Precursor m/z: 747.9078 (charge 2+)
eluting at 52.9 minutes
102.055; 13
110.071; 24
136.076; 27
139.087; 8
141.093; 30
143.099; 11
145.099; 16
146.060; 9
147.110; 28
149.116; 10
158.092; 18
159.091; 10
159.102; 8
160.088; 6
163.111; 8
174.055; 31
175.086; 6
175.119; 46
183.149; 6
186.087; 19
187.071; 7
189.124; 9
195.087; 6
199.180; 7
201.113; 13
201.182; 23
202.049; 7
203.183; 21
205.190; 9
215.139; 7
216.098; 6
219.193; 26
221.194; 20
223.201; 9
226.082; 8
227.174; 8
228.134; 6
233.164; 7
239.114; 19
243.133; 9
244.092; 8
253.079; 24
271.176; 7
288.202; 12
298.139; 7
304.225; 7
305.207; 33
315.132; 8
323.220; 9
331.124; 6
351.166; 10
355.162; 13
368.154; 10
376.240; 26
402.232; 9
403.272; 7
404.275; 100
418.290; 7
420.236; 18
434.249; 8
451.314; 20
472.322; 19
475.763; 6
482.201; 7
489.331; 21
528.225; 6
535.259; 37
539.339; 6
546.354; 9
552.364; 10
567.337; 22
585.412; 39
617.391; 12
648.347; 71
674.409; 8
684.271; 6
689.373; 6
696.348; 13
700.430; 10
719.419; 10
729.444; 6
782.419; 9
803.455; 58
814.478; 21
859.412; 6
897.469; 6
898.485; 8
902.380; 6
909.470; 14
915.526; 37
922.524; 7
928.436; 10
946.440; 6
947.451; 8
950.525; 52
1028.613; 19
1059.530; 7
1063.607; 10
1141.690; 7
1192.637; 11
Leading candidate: [+304.2054]-AIGAGEFIENAV (fairly high)
Formula: C60[13C]7H107N16[15N]O21 | Calculated monoisotopic mass: 1493.8033 Da | Precursor mass error: -1.5 ppm | Intensity explained: 14% | Source protein: guanylate kinase (C7M84_017179, A0A3R7SKN1) | Location: 63-74 | Neutral mass: 1493.801 Da
Assignments:
m/z 102.055: E immonium
m/z 189.124: y2
m/z 489.331: b2
m/z 546.354: b3
m/z 617.391: b4
m/z 674.409: b5
m/z 803.455: b6
m/z 922.524: a7
m/z 950.525: b7
m/z 1063.607: b8
m/z 1192.637: b9

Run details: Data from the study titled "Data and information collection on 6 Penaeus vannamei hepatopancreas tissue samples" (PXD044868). Sample source (organism): Penaeus vannamei. Experimental condition: material: hepatopancreas; treatment: white spot syndrome virus infection; time: 12 h post infection. Digestion: trypsin. The mass spectrometer used for acquisition was Q Exactive HF.